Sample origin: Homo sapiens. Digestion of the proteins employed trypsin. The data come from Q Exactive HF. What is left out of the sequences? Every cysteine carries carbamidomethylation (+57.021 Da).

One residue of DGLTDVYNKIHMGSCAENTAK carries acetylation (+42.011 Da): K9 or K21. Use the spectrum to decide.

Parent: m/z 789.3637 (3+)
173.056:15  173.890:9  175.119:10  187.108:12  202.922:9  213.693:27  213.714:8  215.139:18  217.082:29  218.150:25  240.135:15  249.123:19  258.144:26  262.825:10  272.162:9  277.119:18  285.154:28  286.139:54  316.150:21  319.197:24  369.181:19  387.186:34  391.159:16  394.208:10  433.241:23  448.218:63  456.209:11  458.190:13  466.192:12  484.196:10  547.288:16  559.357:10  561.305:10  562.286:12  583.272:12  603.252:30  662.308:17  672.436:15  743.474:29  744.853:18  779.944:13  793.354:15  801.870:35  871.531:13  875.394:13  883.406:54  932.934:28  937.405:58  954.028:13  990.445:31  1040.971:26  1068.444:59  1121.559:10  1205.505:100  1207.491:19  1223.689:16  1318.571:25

K9 bears the modification, and the peptide is DGLTDVYNK[Acetyl]IHMGSCAENTAK. There is a fit between y11²⁺ at 603.252, y10 at 1068.444 and y11 at 1205.505 and K9, and none between y11²⁺ at 603.252, y10 at 1068.444 and y11 at 1205.505 and K21.

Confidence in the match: 0.99
Peak labels:
173.056: b2
215.139: int. LT
217.082: int. TD
218.150: y2
258.144: a3
272.162: int. GLT
285.154: int. NK[Acetyl]
286.139: b3
316.150: int. TDV
319.197: y3
369.181: b4-H2O
387.186: b4
433.241: y4
448.218: int. YNK[Acetyl]
484.196: b5-H2O
547.288: int. VYNK[Acetyl]
561.305: int. YNK[Acetyl]I
562.286: y5
583.272: b6-H2O
603.252: y11²⁺
744.853: y13²⁺
793.354: y7
801.870: y14²⁺
883.406: y15²⁺
932.934: y16²⁺
937.405: y9
990.445: y17²⁺
1040.971: y18²⁺
1068.444: y10
1205.505: y11
1318.571: y12